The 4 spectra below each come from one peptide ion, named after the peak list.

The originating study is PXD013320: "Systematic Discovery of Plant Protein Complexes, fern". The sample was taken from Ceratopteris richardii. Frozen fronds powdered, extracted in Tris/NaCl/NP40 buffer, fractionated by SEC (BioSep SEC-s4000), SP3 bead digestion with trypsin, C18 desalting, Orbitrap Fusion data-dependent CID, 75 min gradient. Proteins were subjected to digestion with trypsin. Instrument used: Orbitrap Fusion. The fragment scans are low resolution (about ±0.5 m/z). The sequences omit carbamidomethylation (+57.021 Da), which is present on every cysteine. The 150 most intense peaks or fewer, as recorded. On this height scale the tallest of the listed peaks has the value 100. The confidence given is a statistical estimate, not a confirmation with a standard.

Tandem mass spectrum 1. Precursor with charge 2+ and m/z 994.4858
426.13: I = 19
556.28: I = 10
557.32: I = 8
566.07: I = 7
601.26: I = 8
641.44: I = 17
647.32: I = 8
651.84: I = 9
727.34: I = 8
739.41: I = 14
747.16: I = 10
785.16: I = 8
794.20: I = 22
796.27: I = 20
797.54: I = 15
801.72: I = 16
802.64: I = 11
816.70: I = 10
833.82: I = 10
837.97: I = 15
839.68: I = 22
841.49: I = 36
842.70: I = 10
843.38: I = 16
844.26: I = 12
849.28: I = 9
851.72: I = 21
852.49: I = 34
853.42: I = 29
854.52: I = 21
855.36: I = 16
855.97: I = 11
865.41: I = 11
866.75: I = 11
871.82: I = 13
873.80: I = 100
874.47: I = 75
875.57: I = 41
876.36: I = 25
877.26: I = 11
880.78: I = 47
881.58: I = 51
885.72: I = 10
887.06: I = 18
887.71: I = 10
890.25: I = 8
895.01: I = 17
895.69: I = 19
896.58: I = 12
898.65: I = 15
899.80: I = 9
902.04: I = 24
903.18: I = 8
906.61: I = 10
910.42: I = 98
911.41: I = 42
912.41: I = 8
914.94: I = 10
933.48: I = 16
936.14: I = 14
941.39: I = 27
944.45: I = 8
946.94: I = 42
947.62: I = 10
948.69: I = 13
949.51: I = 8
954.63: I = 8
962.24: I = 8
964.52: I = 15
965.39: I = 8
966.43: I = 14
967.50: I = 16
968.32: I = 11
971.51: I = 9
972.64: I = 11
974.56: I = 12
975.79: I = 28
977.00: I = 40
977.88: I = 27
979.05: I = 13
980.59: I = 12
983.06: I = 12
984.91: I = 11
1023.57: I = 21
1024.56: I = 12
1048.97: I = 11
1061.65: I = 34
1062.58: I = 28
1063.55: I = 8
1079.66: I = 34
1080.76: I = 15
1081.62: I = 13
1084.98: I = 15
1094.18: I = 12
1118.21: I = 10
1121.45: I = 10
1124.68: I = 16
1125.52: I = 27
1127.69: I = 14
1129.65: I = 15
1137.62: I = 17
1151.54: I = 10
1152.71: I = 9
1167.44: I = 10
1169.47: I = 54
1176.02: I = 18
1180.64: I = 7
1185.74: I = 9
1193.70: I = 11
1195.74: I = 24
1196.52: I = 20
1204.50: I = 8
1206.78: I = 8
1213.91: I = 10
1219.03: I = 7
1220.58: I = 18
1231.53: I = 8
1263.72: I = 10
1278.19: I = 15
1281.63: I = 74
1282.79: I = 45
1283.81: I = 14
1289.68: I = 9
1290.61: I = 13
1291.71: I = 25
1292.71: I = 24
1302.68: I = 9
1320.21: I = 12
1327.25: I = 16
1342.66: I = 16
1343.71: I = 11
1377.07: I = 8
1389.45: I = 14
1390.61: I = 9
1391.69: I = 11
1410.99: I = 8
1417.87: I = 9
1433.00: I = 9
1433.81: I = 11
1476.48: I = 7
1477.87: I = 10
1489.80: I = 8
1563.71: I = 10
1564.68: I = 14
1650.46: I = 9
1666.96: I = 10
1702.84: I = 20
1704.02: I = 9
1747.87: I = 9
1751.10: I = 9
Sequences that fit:
- EIPSTAVYEDDLVYAFR (confidence 0.90)
Explained peaks: {"556.28": "y4", "1127.69": "y9", "1290.61": "y10 +Y", "873.80": "y15^2", "1220.58": "b11", "843.38": "b8-H2O"}

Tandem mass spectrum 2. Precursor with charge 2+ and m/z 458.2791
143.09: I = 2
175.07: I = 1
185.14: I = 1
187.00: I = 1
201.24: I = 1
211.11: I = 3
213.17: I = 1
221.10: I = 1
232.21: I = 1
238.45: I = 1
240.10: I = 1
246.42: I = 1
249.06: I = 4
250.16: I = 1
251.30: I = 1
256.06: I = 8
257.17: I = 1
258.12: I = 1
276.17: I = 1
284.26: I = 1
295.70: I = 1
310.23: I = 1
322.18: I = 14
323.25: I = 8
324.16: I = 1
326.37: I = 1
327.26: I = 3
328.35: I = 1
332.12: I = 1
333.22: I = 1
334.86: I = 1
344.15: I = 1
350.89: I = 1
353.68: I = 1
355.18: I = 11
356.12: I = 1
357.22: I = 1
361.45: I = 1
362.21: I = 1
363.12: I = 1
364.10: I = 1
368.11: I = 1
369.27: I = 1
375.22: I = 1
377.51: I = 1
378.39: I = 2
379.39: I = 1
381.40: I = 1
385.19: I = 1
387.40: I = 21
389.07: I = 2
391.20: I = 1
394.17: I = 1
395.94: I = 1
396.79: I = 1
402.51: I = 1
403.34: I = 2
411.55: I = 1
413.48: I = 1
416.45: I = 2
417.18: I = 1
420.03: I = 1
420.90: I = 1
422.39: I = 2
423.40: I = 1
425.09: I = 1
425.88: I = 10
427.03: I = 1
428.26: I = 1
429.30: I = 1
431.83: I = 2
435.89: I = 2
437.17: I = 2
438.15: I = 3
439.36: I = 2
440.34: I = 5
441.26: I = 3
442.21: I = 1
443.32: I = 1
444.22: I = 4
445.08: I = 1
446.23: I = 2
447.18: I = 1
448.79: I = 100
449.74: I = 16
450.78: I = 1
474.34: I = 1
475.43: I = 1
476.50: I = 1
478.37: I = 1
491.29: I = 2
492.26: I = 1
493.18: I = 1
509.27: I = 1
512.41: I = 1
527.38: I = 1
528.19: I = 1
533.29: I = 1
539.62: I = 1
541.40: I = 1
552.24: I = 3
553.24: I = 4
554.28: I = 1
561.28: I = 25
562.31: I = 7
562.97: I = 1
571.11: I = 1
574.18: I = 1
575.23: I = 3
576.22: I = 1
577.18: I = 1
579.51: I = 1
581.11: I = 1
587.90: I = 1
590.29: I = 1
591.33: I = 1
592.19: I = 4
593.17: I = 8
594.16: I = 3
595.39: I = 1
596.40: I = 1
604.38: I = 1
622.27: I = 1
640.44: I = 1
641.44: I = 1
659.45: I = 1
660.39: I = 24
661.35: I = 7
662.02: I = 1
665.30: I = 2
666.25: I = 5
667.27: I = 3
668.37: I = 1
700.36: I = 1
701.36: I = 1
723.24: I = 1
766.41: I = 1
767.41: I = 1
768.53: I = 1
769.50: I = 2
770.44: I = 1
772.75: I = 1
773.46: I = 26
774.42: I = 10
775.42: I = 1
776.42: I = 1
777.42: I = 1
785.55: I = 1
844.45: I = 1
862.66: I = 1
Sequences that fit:
- AALVTAIEK (confidence 0.99)
Explained peaks: {"389.07": "y3 +IEK", "561.28": "y5 +TA", "660.39": "y6 +V", "773.46": "y7 +L", "387.40": "y7^2", "256.06": "b3 +AAL", "355.18": "b4 +V", "438.15": "b5-H2O", "327.26": "a4", "322.18": "y6-H2O^2 or y6-NH3^2", "448.79": "precursor-H2O^2", "356.12": "b4 13C", "562.31": "y5 13C", "661.35": "y6 13C", "774.42": "y7 13C"}

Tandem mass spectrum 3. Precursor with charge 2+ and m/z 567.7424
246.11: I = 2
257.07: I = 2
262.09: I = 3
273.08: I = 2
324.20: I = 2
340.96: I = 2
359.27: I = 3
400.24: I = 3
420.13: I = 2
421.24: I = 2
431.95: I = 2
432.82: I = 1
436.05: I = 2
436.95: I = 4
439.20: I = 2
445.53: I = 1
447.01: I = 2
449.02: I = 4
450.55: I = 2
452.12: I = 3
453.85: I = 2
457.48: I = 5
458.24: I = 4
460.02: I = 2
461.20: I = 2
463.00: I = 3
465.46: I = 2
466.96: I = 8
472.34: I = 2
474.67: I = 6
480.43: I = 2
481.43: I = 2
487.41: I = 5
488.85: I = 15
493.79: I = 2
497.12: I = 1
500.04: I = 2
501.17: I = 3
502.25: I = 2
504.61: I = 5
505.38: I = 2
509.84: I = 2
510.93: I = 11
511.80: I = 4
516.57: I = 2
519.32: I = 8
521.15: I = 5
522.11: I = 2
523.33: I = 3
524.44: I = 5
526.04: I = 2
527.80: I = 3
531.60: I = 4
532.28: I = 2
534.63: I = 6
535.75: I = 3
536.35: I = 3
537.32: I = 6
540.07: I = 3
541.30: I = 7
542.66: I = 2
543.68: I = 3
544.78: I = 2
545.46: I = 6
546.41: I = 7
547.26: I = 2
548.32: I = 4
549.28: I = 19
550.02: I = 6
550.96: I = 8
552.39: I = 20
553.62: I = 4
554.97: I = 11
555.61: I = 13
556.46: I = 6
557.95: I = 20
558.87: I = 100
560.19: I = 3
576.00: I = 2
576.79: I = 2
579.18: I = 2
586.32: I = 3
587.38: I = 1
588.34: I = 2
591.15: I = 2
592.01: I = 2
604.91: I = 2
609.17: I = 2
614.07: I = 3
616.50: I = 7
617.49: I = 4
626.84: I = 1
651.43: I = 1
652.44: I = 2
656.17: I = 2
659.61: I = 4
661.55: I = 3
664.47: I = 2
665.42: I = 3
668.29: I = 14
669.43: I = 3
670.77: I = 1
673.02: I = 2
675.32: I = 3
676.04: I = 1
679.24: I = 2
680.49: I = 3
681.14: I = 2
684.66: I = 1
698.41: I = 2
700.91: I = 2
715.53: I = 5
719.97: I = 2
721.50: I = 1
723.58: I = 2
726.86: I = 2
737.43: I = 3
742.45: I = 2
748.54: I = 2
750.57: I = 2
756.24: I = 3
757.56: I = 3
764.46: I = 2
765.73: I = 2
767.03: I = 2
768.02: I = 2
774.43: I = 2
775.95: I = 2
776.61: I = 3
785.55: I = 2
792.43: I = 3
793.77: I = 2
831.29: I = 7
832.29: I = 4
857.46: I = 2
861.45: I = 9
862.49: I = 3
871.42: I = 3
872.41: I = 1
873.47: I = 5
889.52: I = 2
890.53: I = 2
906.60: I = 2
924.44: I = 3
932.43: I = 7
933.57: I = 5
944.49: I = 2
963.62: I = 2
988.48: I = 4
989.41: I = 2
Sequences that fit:
- SDTYFCVDK (confidence 0.99)
Explained peaks: {"262.09": "y2 +DK", "521.15": "y4 +CV", "668.29": "y5 +F", "831.29": "y6 +Y", "932.43": "y7 +T", "756.24": "b6-H2O", "466.96": "b4 or y7^2", "558.87": "precursor-H2O^2", "669.43": "y5 13C", "832.29": "y6 13C", "933.57": "y7 13C"}

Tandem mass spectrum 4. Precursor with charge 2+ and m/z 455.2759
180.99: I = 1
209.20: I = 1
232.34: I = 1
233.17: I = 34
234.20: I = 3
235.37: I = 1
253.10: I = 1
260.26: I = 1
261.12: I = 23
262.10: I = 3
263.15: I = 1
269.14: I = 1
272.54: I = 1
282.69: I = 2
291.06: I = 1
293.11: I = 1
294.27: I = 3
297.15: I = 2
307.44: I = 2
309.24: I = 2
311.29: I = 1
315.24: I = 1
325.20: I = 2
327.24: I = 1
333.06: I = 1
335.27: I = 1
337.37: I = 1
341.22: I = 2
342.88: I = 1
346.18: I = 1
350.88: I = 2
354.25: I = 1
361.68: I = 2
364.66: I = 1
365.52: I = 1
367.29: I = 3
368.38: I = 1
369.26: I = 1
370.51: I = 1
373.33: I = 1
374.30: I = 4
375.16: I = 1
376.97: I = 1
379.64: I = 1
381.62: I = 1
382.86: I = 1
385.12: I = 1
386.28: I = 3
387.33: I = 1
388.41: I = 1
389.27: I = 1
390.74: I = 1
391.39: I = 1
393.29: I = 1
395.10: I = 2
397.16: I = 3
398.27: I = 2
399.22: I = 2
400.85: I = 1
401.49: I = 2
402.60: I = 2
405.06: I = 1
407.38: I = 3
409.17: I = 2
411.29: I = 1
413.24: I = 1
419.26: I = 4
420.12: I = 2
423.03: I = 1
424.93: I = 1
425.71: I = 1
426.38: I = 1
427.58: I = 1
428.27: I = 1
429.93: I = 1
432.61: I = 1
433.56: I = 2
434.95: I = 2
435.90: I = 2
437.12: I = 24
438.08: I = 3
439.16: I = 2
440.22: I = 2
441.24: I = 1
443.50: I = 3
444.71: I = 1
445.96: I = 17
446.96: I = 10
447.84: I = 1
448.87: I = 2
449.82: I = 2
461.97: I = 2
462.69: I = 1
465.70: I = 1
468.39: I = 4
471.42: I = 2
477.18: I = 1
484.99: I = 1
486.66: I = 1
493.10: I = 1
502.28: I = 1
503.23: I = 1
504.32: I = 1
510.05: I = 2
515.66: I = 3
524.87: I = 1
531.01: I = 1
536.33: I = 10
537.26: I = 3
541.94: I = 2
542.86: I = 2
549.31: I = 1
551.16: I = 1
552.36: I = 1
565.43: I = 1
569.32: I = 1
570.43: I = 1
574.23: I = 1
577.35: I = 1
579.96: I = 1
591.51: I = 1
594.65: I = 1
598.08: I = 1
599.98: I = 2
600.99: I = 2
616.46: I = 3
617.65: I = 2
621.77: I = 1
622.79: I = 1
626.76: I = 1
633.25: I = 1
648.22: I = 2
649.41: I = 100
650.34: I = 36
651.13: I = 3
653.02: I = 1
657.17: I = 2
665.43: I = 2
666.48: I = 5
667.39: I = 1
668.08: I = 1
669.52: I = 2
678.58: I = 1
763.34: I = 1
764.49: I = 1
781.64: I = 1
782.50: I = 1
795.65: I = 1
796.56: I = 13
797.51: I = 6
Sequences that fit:
- LFLEIFK (confidence 0.90)
Explained peaks: {"294.27": "y2 +FK", "407.38": "y3 +I", "536.33": "y4 +E", "649.41": "y5 +L", "796.56": "y6 +F", "261.12": "b2 +LF", "374.30": "b3 +L", "616.46": "b5 +EI", "233.17": "a2", "375.16": "b3 13C", "537.26": "y4 13C", "650.34": "y5 13C", "797.51": "y6 13C"}